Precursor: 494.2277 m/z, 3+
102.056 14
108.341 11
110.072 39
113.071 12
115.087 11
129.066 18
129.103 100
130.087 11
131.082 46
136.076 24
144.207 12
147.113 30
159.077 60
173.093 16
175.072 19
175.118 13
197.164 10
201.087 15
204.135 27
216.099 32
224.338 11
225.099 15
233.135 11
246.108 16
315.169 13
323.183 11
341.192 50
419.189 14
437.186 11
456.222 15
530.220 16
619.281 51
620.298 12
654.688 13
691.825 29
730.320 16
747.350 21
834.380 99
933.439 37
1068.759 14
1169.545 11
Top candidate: TGSSSQVSQYDHGK
Reliability: very high, 99%
Other candidates: -
PTMs: none | Formula: C60H93N19O25 | Theoretical neutral mass: 1479.6590 Da | Error: +1.5 ppm | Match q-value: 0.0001
Fragment matches:
110.072: Imm-H
129.103: y1-H2O
130.087: y1-NH3
131.082: a2
136.076: Imm-Y
147.113: y1
159.077: b2
175.072: internal SS
204.135: y2
216.099: internal SQ
246.108: b3
315.169: internal SQV
323.183: y3-H2O
341.192: y3
456.222: y4
530.220: b6-H2O
619.281: y5
730.320: y6-NH3
747.350: y6
834.380: y7
933.439: y8

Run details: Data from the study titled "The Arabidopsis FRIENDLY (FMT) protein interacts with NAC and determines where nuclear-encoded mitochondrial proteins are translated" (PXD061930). Taxonomy: Arabidopsis thaliana. The sample: material: seedlings; time: 8 days growth, 6 h biotin labelling; medium: liquid medium; extract: streptavidin-purified biotinylated proteins, on-bead trypsin digest. Digestion: trypsin. Data acquired on Q Exactive Plus.